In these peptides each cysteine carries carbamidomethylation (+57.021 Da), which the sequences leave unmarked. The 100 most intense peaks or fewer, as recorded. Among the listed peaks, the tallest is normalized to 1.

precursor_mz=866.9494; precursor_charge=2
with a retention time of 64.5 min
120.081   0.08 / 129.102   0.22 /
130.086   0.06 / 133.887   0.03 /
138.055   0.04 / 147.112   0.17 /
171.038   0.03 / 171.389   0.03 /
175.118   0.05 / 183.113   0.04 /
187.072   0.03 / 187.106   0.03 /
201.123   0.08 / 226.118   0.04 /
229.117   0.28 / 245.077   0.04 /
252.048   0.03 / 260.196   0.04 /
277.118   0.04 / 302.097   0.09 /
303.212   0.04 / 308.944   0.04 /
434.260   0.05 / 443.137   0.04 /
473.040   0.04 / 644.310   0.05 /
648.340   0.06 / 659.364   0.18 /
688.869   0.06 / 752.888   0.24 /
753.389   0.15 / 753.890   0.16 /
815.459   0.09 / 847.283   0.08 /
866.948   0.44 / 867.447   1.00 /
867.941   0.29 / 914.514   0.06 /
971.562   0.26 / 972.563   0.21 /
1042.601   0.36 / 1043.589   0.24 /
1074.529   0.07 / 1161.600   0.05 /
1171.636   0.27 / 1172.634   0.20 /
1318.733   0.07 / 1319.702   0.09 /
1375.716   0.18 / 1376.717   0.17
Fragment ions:
- immonium F, 120.081
- y1-H2O, 129.102
- y1-NH3, 130.086
- y1, 147.112
- EG internal, 187.072
- a2, 201.123
- PQ internal, 226.118
- b2, 229.117
- DE internal, 245.077
- y2, 260.196
- FE internal, 277.118
- DEG internal, 302.097
- y4, 434.260
- y6, 659.364
- y14++, 752.888
- y14++ 13C, 753.389
- y14++ 13C2, 753.890
- y7, 815.459
- precursor++, 866.948
- y9, 971.562
- y9 13C, 972.563
- y10, 1042.601
- b10, 1074.529
- y11, 1171.636
- y11 13C, 1172.634
- y13, 1375.716
- y13 13C, 1376.717
Match: LDEGFEAGVRPQSSLK
ID confidence: 99%
Modified residues: none | Calculated mass: 1731.8792 Da | Error: +2.9 ppm | Matched intensity: 63% | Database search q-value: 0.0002 | Protein's organism: Mytilus edulis | Measured neutral mass: 1731.884 Da | Residues whose order the peaks leave open: L1-D2, G4-F5, G8-V9, P11-Q12

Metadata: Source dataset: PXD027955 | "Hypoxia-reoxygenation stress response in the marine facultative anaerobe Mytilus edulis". The sample derives from Mytilus edulis. Sample details: material: digestive gland mitochondria; extract: phosphoprotein enrichment; treatment: hypoxia-reoxygenation (10 min anoxia, 15 min reoxygenation). Proteins were proteolysed with trypsin. Instrument = Q Exactive.